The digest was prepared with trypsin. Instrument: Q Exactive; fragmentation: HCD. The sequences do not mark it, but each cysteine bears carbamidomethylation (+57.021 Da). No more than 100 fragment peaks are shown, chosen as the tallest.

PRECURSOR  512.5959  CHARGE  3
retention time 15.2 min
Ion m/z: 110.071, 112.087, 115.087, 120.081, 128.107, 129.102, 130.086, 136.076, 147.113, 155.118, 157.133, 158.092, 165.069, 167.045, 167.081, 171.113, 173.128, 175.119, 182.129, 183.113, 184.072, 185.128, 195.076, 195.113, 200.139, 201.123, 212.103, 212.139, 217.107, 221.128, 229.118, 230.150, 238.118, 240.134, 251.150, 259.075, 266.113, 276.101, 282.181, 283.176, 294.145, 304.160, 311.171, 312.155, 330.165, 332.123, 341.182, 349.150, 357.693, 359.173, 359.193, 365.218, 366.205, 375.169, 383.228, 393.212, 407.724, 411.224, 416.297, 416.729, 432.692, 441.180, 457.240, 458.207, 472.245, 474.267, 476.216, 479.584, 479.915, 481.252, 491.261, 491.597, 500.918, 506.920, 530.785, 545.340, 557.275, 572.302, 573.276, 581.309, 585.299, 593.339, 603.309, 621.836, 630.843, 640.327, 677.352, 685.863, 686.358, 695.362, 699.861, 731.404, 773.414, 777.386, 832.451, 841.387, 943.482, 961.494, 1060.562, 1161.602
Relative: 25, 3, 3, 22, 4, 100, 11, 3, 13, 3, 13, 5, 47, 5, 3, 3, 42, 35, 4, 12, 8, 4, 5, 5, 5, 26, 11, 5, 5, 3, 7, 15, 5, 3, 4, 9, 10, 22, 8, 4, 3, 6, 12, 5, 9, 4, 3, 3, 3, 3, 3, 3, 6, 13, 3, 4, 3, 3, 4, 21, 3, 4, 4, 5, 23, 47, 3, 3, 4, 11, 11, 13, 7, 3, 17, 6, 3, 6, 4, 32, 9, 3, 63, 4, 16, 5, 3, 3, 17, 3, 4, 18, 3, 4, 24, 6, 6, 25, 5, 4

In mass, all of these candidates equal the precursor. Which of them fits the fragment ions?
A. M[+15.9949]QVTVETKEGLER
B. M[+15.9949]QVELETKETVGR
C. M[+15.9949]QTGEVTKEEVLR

M[+15.9949]QVTVETKEGLER (A). Looking at matched b and y ions, we get 18 for A, 6 for B and 3 for C.

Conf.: very high
Fragment matches: immonium R-NH3 = 112.087 | y1-NH3 = 158.092 | internal GL = 171.113 | internal VT-CO = 173.128 | y1 = 175.119 | internal VT-H2O = 183.113 | internal VT = 201.123 | b2-CH4SO = 212.103 | internal TK-H2O = 212.139 | internal VE = 229.118 | internal TK = 230.150 | b2-NH3 = 259.075 | b2 = 276.101 | y2 = 304.160 | b3-CH4SO = 311.171 | internal TVE-H2O = 312.155 | internal TVE = 330.165 | internal ETK-H2O = 341.182 | y6-NH3(2+) = 357.693 | internal ETK = 359.193 | y6(2+) = 366.205 | b3 = 375.169 | y7-H2O(2+) = 407.724 | y7(2+) = 416.729 | y4-NH3 = 457.240 | b4-H2O = 458.207 | y8-H2O(2+) = 472.245 | y4 = 474.267 | b4 = 476.216 | y8(2+) = 481.252 | prec-CH4SO(3+) = 491.261 | prec-CH4SO(3+) iso1 = 491.597 | prec-NH3(3+) = 506.920 | y9(2+) = 530.785 | b5-H2O = 557.275 | y10-H2O(2+) = 572.302 | y10(2+) = 581.309 | y5-H2O = 585.299 | y5 = 603.309 | y11-H2O(2+) = 621.836 | y11(2+) = 630.843 | b6-CH4SO = 640.327 | y12-H2O(2+) = 685.863 | y12-NH3(2+) = 686.358 | y6 = 731.404 | y7 = 832.451 | y8-H2O = 943.482 | y8 = 961.494 | y9 = 1060.562 | y10 = 1161.602